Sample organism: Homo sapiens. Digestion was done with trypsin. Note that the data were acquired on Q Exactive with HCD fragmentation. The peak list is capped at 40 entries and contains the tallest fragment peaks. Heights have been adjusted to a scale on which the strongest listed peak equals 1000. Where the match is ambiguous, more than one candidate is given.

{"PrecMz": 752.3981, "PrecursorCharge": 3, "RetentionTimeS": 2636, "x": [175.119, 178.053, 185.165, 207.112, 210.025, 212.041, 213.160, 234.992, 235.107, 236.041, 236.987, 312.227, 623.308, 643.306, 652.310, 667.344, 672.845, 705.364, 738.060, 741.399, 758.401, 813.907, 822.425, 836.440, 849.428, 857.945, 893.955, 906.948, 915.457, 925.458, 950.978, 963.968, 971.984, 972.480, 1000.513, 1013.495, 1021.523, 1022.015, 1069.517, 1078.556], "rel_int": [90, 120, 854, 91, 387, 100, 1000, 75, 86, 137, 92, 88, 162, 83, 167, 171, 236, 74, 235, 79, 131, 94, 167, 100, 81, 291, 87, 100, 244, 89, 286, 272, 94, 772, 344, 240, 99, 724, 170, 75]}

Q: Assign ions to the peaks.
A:
* 175.119 = y1
* 185.165 = a2
* 213.160 = b2
* 312.227 = b3
* 623.308 = y10++
* 672.845 = y11++
* 758.401 = y12++
* 813.907 = y13-NH3++
* 822.425 = y13++
* 849.428 = y14-NH3++
* 857.945 = y14++
* 906.948 = y15-NH3++
* 915.457 = y15++
* 963.968 = y16-NH3++
* 972.480 = y16++
* 1013.495 = y17-NH3++
* 1022.015 = y17++
* 1078.556 = y18++

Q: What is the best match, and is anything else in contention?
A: {"VLVNDAQK[+43.0058]VTEGQQERLER": "good"}

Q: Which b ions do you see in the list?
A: b2 and b3.

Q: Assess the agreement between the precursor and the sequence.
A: m/z calculated: 752.3961. Resulting error: +2.6 ppm.

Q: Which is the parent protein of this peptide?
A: Transcription intermediary factor 1-beta (TRIM28, Q13263), residues 312 to 330.